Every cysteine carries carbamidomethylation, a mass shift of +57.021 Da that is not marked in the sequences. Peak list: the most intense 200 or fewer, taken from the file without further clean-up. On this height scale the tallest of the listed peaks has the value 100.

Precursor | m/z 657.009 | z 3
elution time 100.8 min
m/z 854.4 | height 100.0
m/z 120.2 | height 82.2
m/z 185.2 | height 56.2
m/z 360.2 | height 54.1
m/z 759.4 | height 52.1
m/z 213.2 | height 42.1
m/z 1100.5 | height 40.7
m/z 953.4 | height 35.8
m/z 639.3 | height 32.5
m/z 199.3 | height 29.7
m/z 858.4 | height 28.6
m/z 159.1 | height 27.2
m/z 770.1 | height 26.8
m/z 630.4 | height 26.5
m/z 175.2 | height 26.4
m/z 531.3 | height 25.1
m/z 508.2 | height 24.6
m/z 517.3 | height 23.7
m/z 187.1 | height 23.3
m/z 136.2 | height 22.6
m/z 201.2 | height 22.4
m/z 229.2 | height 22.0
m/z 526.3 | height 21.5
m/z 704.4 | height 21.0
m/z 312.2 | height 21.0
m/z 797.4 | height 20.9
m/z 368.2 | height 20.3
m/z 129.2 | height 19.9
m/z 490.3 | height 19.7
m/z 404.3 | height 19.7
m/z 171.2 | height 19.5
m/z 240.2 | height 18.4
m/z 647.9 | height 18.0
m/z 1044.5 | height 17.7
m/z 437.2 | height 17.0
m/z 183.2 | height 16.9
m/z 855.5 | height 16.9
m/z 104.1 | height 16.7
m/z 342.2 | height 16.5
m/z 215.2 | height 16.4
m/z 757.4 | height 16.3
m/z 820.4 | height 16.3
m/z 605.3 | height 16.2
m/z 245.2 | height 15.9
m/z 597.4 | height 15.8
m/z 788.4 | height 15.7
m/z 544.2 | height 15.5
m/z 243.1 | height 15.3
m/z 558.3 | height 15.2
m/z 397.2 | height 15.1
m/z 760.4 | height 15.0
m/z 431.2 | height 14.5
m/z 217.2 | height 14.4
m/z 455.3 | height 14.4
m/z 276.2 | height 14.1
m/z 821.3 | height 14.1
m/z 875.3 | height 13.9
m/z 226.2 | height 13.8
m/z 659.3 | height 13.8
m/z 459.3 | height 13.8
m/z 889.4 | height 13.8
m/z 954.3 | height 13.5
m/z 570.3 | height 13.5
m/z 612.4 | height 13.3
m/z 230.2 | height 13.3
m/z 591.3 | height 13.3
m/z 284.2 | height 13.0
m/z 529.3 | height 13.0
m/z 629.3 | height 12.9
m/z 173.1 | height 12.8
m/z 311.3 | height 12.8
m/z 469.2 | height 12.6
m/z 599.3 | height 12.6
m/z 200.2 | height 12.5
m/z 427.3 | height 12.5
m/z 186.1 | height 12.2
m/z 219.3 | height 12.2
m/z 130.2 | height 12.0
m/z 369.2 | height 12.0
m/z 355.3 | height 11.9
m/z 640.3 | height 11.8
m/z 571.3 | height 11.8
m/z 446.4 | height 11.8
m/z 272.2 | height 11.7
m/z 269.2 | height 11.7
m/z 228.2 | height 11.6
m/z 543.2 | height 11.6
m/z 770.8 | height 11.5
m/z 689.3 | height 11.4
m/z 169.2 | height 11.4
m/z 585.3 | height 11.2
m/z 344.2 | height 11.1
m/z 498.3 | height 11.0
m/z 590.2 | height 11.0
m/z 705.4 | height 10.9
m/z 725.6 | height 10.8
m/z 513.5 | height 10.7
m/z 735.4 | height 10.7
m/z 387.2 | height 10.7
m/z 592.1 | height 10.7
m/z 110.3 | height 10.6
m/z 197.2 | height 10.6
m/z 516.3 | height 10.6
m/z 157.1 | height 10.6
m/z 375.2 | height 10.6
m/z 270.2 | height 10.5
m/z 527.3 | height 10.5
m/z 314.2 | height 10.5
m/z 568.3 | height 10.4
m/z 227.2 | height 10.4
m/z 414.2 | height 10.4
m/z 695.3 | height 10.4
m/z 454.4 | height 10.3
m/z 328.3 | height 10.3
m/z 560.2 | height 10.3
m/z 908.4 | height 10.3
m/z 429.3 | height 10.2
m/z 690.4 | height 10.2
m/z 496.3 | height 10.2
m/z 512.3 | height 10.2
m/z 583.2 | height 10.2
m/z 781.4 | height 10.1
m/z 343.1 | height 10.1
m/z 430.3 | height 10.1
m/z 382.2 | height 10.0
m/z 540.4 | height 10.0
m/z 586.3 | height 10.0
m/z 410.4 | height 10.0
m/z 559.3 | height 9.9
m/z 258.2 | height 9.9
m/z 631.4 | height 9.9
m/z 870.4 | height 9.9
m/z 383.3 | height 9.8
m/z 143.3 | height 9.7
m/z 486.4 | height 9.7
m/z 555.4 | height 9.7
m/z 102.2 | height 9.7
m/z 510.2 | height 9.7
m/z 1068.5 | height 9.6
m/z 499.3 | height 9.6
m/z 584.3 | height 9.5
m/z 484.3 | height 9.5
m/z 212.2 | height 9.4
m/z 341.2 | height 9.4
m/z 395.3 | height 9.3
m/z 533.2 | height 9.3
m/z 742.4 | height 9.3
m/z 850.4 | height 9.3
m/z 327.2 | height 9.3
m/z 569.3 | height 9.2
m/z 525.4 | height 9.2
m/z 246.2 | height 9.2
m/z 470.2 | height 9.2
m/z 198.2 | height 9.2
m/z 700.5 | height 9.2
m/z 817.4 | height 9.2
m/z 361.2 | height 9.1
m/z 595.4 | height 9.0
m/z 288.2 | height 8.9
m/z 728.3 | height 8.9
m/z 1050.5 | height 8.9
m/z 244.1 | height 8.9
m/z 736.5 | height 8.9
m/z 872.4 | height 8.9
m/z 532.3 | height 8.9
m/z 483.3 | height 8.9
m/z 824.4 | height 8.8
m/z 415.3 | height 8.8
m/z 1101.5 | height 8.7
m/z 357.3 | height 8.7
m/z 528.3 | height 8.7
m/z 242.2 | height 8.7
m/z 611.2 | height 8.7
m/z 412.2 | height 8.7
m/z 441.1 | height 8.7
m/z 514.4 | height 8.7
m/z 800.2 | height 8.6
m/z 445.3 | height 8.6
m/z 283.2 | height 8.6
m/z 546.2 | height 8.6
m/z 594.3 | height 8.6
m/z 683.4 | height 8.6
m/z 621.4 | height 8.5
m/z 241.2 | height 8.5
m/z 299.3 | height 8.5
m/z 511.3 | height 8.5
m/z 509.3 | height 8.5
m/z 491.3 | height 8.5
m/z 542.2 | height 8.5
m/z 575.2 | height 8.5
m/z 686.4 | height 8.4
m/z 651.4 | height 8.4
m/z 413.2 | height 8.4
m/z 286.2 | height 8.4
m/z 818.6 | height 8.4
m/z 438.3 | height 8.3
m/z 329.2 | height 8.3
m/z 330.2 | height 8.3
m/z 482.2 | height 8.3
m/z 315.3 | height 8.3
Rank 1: (-17.03)-QQQSALNATWVELLQTR, almost certain, 99%
Molecular formula: C86H137N25O28; Calculated mass: 1968.0065 Da; Precursor neutral mass: 1968.005 Da
Peaks accounted for: 159.1 imm(W), 175.2 y1, 240.2 b2, 276.2 y2, 368.2 b3, 404.3 y3, 455.3 b4, 517.3 y4, 630.4 y5, 631.4 y5 13C, 639.3 b6, 640.3 b6 13C, 759.4 y6, 760.4 y6 13C, 824.4 b8, 858.4 y7, 1044.5 y8

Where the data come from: Taxon: Salmonella phage SPN3US. Sample conditions: material: cells; medium: M9CA medium with glucose. The peptides come from proteins digested with trypsin. Data were collected on Orbitrap Fusion Lumos. Fragment masses are of low resolution, good to about 0.5 m/z.